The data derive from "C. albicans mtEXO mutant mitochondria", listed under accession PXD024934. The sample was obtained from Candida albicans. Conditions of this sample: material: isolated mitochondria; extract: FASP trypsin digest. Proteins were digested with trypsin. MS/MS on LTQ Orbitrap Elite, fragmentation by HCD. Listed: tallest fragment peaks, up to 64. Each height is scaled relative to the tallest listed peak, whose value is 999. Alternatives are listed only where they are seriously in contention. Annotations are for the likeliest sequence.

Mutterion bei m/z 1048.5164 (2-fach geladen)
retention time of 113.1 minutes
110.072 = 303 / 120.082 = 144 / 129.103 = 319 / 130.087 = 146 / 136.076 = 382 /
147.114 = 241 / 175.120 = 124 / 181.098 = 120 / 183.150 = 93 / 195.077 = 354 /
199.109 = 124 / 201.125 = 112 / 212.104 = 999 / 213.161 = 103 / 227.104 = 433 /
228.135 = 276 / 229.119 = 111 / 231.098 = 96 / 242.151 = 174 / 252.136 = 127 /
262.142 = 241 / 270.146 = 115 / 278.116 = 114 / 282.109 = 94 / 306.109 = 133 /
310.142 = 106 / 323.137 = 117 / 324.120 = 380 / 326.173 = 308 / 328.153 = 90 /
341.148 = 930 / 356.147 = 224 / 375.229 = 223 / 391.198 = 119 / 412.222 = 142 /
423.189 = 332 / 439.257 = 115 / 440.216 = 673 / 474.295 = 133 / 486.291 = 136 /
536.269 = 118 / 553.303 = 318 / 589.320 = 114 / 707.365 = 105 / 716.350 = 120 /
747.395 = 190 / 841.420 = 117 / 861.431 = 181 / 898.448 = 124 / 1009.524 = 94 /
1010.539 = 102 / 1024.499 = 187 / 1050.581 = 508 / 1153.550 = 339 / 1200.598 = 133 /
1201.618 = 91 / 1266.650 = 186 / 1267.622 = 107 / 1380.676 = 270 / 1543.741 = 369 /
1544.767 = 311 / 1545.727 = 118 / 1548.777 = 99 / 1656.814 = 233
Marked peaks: {"y1-H2O+": 129.103, "y1-NH3+": 130.087, "imm. Y": 136.076, "y1+": 147.114, "b2-NH3+": 195.077, "int(PE-CO)": 199.109, "int(EV-CO)": 201.125, "b2+": 212.104, "int(VL)": 213.161, "int(PE)": 227.104, "int(NI)": 228.135, "int(EV)": 229.119, "y2+": 262.142, "int(YN)": 278.116, "b3-H2O+": 323.137, "b3-NH3+": 324.120, "int(PEV)": 326.173, "b3+": 341.148, "y3+": 375.229, "int(LYN)": 391.198, "a4+": 412.222, "b4-NH3+": 423.189, "int(PEVL)": 439.257, "b4+": 440.216, "y4+": 474.295, "b5-NH3+": 536.269, "b5+": 553.303, "y5+": 589.320, "y7+": 747.395, "y8+": 861.431, "y9+": 1024.499, "y10+": 1153.550, "y11+": 1266.650, "y12+": 1380.676, "y13+": 1543.741, "y14+": 1656.814}
Matches:
* NPEVLYNIEYNSADVIDK: near certain
PTMs: none | Molecular formula: C93H142N22O33 | Monoisotopic mass: 2095.0110 Da | Cleavages seen: 15 of 17 | From protein: Large ribosomal subunit protein mL38 (CAALFM_C203560CA, Q5AHD3) | Position in protein: 128-145 | Precursor neutral mass: 2095.018 Da | Order not shown by the fragments: N1-P2, S12-A13